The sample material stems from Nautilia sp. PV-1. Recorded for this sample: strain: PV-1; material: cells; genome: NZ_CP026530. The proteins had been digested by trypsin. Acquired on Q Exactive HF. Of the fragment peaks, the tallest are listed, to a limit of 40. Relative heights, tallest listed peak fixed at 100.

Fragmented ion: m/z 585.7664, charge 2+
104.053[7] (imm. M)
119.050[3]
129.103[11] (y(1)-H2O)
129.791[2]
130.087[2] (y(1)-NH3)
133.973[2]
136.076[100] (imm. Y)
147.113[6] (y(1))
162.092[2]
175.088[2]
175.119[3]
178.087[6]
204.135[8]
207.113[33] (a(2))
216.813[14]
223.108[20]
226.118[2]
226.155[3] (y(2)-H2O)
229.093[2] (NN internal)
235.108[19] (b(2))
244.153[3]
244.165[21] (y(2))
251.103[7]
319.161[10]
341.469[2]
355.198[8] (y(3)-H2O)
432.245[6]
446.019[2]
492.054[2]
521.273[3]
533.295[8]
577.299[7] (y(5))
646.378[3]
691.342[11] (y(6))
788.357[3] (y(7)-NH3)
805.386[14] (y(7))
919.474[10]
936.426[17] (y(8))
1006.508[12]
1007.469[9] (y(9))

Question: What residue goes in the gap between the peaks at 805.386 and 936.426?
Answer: The spacing comes out at 131.040. That corresponds to methionine (M), residue mass 131.040.

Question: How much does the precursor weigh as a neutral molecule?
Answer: 1169.518 Da [(m/z − 1.00728) × 2].

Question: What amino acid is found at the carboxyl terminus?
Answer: Residue: lysine (K).

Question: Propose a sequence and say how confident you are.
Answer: YAMNNGFEPK
Confidence in the match: near certain

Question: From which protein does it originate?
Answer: UPF0033 domain-containing protein (NAMH_1292, B9L5P7, Nautilia profundicola), residues 47 to 56.

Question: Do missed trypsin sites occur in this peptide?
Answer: No site was missed.